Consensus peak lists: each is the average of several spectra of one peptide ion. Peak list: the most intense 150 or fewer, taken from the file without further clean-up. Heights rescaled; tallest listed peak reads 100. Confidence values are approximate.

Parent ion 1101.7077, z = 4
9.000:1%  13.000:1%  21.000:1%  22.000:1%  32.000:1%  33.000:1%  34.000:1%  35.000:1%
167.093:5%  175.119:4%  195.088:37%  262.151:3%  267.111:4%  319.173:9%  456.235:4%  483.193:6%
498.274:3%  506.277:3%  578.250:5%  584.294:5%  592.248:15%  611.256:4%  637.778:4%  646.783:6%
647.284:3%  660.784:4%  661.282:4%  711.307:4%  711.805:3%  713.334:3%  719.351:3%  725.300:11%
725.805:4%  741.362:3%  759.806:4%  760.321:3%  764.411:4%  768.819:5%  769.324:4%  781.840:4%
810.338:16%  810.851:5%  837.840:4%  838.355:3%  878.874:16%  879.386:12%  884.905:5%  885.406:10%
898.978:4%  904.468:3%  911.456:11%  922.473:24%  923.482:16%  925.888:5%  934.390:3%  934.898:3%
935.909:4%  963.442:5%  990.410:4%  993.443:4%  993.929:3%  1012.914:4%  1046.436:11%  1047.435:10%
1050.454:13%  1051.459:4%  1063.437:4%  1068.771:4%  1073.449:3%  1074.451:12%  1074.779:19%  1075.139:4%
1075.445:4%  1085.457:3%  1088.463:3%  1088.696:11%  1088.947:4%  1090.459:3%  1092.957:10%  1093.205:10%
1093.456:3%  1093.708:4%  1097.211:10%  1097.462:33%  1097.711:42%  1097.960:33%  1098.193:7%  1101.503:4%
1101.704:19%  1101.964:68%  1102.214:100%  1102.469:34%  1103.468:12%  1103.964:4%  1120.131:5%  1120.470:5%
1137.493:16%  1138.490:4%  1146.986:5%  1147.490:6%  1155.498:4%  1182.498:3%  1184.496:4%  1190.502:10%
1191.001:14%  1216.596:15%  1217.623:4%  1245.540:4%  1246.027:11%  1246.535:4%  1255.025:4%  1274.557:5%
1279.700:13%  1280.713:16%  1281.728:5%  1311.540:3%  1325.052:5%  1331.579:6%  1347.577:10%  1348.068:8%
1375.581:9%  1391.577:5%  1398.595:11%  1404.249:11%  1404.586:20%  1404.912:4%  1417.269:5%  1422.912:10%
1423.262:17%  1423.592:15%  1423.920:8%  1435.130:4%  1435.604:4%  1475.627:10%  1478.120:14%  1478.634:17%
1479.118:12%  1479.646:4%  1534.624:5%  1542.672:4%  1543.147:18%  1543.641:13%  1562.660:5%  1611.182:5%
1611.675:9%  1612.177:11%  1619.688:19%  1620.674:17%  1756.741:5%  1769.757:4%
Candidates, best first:
  HGSGSGQSSGFGHHESSSWQSSGYTQHGSGSGHSSSYEQHGSR - high
Formula: C179H251N63O70; Calculated mass: 4402.8018 Da; Share of listed intensity explained: 68%; Cleavages seen: 28 of 42; Order not shown by the fragments: S3-G6, S8-G12, W19-Q20, S22-Y24, T25-Q26, G30-S31, S36-Y37
Annotated peaks:
- precursor++++ iso2, 1102.214
- precursor++++ iso1, 1101.964
- precursor-NH3++++ iso1, 1097.711
- b2, 195.088
- precursor++++ iso3, 1102.469
- precursor-NH3++++, 1097.462
- precursor-NH3++++ iso2, 1097.960
- y16, 1619.688
- y30+++ iso1, 1074.779
- precursor++++, 1101.704
- y16 iso1, 1620.674
- y28++ iso1, 1478.634
- y42+++ iso1, 1423.262
- y16++, 810.338
- y17++, 878.874
- y10, 1137.493
- b13++, 592.248
- y42+++ iso2, 1423.592
- y28++, 1478.120
- y23++ iso1, 1191.001
- y9, 1050.454
- y17++ iso1, 879.386
- y30+++, 1074.451
- y28++ iso2, 1479.118
- b15++, 725.300
- y30++ iso2, 1612.177
- y24-NH3++, 1246.027
- b12, 1046.436
- y42+++, 1422.912
- y14, 1475.627
- y23++, 1190.502
- b12 iso1, 1047.435
- precursor-H2O++++, 1097.211
- y25++, 1347.577
- y30++ iso1, 1611.675
- y3, 319.173
- y25++ iso1, 1348.068
- y42+++ iso3, 1423.920
- precursor-NH3++++ iso3, 1098.193
- y22++ iso1, 1147.490
- b6, 483.193
- y12, 1331.579
- y16++ iso1, 810.851
- a2, 167.093
- y5, 584.294
- y30++, 1611.182
- y11, 1274.557
- y15, 1562.660
- b16++, 768.819
- y22++, 1146.986
- y17, 1756.741
- y31+++, 1120.131
- y8, 963.442
- y31+++ iso1, 1120.470
- b20++, 1012.914
- y10 iso1, 1138.490
- y1, 175.119
- y4, 456.235
- b15++ iso1, 725.805
- y11++, 637.778
- y15++, 781.840
- b14++, 660.784
- y24-H2O++, 1245.540
- y19++, 993.443
- y24-NH3++ iso1, 1246.535
- b16++ iso1, 769.324
- b7, 611.256
- y9 iso1, 1051.459
- int. HE, 267.111
- b14++ iso1, 661.282
- b16-H2O++, 759.806
- y18-NH3++, 934.390
- y18-NH3++ iso1, 934.898
- y6, 713.334
- y19++ iso1, 993.929
- b16-H2O++ iso1, 760.321
- y2, 262.151

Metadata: Sample origin: Escherichia coli. Peptides were fragmented with HCD.